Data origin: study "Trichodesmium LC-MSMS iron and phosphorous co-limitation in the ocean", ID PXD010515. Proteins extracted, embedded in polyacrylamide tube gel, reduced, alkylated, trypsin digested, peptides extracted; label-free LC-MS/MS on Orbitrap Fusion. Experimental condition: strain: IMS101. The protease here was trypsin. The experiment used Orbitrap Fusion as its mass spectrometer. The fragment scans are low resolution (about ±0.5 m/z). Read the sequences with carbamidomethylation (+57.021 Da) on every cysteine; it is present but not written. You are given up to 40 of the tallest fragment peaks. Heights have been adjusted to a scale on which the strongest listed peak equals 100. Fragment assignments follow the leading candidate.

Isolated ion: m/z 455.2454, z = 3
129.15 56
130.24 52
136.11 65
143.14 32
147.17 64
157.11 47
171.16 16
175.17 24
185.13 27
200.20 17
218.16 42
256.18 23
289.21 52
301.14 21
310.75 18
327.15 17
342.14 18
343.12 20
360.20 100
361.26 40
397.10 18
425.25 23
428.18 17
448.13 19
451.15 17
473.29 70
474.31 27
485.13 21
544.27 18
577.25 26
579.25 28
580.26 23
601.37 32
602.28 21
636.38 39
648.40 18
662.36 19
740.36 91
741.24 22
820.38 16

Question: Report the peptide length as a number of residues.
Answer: Its length is 14 residues.

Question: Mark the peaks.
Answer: 129.15: y1-H2O | 136.11: immonium Y | 147.17: y1 | 157.11: a2 | 185.13: b2 | 200.20: y2-H2O | 218.16: y2 | 289.21: y3 | 301.14: y7^2+ | 360.20: y4 | 473.29: y5 | 474.31: y5 13C | 485.13: b5 | 544.27: y6 | 601.37: y7 | 648.40: b6 | 820.38: b8

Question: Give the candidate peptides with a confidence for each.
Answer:
1. ALKGDYDGAIAAAK [firm, 99%]